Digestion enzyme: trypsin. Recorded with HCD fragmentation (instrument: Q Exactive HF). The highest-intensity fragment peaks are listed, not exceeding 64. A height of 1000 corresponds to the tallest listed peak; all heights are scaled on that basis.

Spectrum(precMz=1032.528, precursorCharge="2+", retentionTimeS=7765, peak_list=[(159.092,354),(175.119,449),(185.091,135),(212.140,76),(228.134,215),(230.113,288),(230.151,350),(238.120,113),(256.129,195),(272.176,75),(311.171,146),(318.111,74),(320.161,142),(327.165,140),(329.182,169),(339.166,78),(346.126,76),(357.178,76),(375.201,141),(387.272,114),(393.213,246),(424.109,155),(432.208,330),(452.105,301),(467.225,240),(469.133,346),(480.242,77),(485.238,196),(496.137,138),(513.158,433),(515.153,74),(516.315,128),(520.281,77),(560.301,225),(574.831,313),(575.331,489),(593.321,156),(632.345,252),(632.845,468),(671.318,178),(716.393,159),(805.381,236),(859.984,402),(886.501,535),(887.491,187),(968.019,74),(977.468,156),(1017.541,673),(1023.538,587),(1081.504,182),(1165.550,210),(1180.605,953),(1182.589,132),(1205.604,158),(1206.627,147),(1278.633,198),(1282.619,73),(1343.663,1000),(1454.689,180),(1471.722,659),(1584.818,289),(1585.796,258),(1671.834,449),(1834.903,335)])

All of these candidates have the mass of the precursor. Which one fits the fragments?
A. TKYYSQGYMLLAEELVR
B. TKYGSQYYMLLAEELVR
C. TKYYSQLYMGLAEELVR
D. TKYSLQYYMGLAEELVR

Candidate D, TKYSLQYYMGLAEELVR. Matched ions (b and y): 8 for A, 8 for B, 11 for C and 16 for D.

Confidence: 99%
Annotated peaks:
y1	175.119
b2-H2O	212.140
b2	230.151
SLQ-H2O internal	311.171
SLQ internal	329.182
b3-H2O	375.201
y3	387.272
b3	393.213
b4	480.242
y4	516.315
b5	593.321
y6	716.393
y8	886.501
y9	1017.541
y10	1180.605
y11	1343.663
y12-NH3	1454.689
y12	1471.722
y13	1584.818
y14	1671.834
y15	1834.903